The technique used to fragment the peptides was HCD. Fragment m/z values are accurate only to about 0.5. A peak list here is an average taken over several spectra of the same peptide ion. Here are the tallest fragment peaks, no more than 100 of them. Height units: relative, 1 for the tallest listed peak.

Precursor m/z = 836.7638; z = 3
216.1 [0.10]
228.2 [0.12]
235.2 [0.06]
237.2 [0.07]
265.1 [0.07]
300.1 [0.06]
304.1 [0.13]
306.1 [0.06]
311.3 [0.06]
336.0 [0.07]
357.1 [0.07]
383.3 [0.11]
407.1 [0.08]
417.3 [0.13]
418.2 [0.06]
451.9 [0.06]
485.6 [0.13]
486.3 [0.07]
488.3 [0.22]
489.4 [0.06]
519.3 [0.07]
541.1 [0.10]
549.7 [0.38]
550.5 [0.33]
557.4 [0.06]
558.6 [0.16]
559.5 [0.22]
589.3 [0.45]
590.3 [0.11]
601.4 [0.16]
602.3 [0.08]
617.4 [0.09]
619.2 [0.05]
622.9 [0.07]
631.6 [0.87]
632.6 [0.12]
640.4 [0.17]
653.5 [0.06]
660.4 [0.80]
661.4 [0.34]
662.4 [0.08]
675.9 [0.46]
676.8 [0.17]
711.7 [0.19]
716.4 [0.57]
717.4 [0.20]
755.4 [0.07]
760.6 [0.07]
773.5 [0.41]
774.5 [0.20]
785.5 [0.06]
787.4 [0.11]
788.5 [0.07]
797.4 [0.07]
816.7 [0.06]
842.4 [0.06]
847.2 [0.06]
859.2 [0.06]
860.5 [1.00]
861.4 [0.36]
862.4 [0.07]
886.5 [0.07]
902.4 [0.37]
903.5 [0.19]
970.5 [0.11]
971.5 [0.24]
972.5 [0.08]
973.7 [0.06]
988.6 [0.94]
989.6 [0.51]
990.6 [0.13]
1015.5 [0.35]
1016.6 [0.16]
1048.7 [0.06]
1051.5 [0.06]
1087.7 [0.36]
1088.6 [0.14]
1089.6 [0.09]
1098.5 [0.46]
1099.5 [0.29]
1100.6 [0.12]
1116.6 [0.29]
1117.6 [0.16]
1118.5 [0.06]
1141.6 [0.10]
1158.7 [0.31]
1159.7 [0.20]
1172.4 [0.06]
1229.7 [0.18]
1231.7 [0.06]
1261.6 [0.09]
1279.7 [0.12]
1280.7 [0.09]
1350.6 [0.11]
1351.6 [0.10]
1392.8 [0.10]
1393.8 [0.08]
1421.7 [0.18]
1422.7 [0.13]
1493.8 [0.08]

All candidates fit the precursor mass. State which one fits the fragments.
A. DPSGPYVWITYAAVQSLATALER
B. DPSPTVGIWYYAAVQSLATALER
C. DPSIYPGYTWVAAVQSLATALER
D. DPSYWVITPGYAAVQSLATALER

Choice A (DPSGPYVWITYAAVQSLATALER). For the b and y ions, the match counts are 23 for A, 17 for B, 16 for C and 18 for D.

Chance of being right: 95%
Identified fragments:
* 860.5 = y8
* 988.6 = y9
* 631.6 = b11-H2O 2+
* 660.4 = y6
* 716.4 = b7
* 989.6 = y9 isotope
* 1098.5 = b10-H2O
* 675.9 = b12 2+
* 589.3 = y5
* 773.5 = y7
* 902.4 = b8
* 861.4 = y8 isotope
* 1087.7 = y10
* 1015.5 = b9
* 661.4 = y6 isotope
* 1158.7 = y11
* 1116.6 = b10
* 1099.5 = b10-H2O isotope
* 971.5 = y9-NH3
* 488.3 = y4
* 1159.7 = y11 isotope
* 774.5 = y7 isotope
* 717.4 = b7 isotope
* 711.7 = b13 2+
* 903.5 = b8 isotope
* 1421.7 = b13
* 1229.7 = y12
* 640.4 = b11 2+
* 1016.6 = b9 isotope
* 1117.6 = b10 isotope
* 1088.6 = y10 isotope
* 1422.7 = b13 isotope
* 417.3 = y3
* 304.1 = y2
* 1279.7 = b11
* 970.5 = y9-H2O
* 1350.6 = b12
* 590.3 = y5 isotope
* 1392.8 = y13
* 1141.6 = y11-NH3
* 1351.6 = b12 isotope
* 617.4 = b6
* 1261.6 = b11-H2O
* 1280.7 = b11 isotope
* 972.5 = y9-NH3 isotope
* 1393.8 = y13 isotope
* 1493.8 = y14
* 357.1 = b4
* 755.4 = y7-H2O
* 489.4 = y4 isotope
* 300.1 = b3